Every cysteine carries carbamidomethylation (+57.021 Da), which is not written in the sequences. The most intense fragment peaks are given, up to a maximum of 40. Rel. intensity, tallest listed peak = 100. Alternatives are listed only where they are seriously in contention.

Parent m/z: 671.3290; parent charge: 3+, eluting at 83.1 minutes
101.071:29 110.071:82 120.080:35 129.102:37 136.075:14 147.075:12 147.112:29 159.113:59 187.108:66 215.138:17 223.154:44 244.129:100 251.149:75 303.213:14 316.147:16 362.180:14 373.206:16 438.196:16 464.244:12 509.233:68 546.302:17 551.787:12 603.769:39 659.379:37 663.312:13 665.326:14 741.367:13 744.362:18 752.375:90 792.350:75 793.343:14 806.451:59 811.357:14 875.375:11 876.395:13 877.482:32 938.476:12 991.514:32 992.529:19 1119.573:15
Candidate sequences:
1. HLEEPGETQNAFLNERK (prob. 0.99)
Mods: none; Monoisotopic mass: 2010.9759 Da; Mass error: -5.3 ppm; Intensity explained: 68%; Backbone bonds with an ion: 12 of 16; Source protein: Secretogranin-1 (CHGB, P05060); Neutral mass: 2010.965 Da
What each peak is:
147.112,y1
303.213,y2
546.302,y4
659.379,y5
806.451,y6
877.482,y7
991.514,y8
1119.573,y9
752.375,y13++
251.149,b2
509.233,b4
663.312,b6
792.350,b7
603.769,b11++
129.102,y1-H2O
551.787,y9-NH3++
362.180,b3-H2O
875.375,b8-H2O
438.196,b8-H2O++
223.154,a2
665.326,p-H2O+++
101.071,imm. Q
110.071,imm. H
120.080,imm. F

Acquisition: Derived from Homo sapiens. The protein sample was treated with trypsin for digestion. Fragmentation technique: HCD.